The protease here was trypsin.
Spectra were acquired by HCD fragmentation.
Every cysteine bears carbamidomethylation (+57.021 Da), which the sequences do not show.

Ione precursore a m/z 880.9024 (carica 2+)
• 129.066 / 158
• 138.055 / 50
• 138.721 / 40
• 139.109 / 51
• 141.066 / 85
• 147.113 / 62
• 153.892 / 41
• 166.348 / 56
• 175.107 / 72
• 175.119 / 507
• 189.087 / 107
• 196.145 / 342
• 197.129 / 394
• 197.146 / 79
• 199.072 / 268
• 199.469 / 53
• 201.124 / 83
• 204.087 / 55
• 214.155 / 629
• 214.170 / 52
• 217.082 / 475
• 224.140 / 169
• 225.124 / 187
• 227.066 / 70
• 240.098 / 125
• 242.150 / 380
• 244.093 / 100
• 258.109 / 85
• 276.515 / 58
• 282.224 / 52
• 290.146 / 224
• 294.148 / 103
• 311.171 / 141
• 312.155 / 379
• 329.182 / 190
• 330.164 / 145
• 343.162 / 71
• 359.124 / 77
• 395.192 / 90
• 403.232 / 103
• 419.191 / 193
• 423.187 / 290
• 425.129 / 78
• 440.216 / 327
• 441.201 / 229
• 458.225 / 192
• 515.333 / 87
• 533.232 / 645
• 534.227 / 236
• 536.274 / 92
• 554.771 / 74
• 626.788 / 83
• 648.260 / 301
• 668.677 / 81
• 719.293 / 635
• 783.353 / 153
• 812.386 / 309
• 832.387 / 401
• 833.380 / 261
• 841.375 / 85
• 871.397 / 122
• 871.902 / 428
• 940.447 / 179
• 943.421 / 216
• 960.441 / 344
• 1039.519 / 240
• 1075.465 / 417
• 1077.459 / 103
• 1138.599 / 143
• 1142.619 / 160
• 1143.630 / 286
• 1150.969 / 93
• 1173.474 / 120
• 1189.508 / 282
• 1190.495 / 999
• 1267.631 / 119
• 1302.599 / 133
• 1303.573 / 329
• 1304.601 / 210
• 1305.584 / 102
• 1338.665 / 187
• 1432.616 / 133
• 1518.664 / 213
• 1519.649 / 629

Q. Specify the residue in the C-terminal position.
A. Arginine, i.e. R.

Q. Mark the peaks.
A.
175.12,y1
189.09,internal SE-CO
199.07,internal SE-H2O
201.12,internal LS
214.16,a2
217.08,internal SE
224.14,b2-H2O
225.12,b2-NH3
242.15,b2
244.09,internal DQ
290.15,y2
311.17,b3-H2O
312.16,b3-NH3
329.18,b3
330.16,internal LSE
419.19,y3
440.22,b4-H2O
441.20,b4-NH3
458.23,b4
533.23,y4
648.26,y5
719.29,y6
783.35,b7-H2O
832.39,y7
871.90,p-H2O^2
943.42,y8-NH3
960.44,y8
1075.47,y9
1173.47,y10-NH3
1190.50,y10
1303.57,y11
1432.62,y12
1519.65,y13

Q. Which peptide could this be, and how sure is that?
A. QLSELN[+0.9840]DQLADNEDR (high, 99%)

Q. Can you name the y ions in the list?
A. y1, y2, y3, y4, y5, y6, y7, y8, y9, y10, y11, y12 and y13.

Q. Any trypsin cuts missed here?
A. Count: 0.

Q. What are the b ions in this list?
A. b2, b3 and b4.

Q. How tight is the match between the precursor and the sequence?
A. That is an error of +2.4 ppm, since the calculated m/z is 880.9003.